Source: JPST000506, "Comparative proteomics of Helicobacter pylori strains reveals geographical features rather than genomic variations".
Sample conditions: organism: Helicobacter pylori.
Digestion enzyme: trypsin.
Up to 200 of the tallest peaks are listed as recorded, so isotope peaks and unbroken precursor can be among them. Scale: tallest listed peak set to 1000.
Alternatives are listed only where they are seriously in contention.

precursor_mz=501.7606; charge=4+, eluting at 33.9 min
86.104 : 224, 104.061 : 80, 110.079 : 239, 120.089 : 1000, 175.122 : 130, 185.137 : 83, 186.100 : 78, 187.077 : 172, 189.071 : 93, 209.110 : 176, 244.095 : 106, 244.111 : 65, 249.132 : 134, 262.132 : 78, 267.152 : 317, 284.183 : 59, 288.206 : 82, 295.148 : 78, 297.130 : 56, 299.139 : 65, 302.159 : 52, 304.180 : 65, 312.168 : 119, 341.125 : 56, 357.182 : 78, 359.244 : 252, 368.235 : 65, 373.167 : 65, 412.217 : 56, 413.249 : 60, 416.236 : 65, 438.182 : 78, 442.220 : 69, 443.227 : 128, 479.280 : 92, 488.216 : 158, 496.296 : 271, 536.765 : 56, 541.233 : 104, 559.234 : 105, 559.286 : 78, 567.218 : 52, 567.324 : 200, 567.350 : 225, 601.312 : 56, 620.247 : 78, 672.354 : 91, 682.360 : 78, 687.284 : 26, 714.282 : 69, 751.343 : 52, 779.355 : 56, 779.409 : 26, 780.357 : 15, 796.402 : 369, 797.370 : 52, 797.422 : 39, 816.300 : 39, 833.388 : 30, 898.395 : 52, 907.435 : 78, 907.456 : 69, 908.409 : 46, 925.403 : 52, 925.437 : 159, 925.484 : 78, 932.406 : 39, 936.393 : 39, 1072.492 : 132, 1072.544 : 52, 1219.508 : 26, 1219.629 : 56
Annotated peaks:
y1 +R 175.122
y2 +L 288.206
y3 +A 359.244
y4 +H 496.296
y6 +DA 682.360
y7 +N 796.402
y8 +E 925.437
y9++ +F 536.765
b4 357.182
b5 +M 488.216
b6 +L 601.312
y4-NH3 479.280
y8-H2O 907.435
y8-NH3 908.409
int(DAG) 244.095
Sequences that fit: {"LDAGMLAIFFENDAHALR": 0.99}
Mods: none
Chemical formula: C90H138N24O26S
Monoisotopic mass: 2002.9935 Da
Bond coverage: 11 of 17
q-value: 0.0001
Order not shown by the fragments: L1-G4, A7-F9, D13-A14